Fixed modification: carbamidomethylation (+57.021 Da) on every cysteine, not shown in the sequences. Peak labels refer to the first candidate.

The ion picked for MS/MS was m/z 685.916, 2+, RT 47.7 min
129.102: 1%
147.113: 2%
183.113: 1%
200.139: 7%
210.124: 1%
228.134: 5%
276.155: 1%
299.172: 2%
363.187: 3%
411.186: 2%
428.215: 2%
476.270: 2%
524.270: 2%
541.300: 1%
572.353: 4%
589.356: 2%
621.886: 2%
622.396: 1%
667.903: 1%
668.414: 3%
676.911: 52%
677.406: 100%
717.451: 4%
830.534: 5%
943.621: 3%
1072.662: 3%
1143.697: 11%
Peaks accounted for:
mz,ion
147.113,y1 +K
276.155,y2 +E
363.187,y3 +S
476.270,y4 +L
589.356,y5 +I
717.451,y6 +K
830.534,y7 +L
943.621,y8 +I
1072.662,y9 +E
1143.697,y10 +A
572.353,y10(2+)
621.886,y11(2+) +V
228.134,b2 +QV
299.172,b3 +A
428.215,b4 +E
541.300,b5 +I
129.102,y1-H2O
210.124,b2-H2O
411.186,b4-NH3
524.270,b5-NH3
200.139,a2
676.911,p-H2O(2+)
677.406,p-NH3(2+)
Peptide call: QVAEILKILSEK, almost certain, 99%
PTMs: none; Chemical formula: C62H111N15O19; Order not fixed by the main ion series: none

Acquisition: Experimental condition: run type: standard. The method of fragmentation was HCD. Material: synthetic peptides.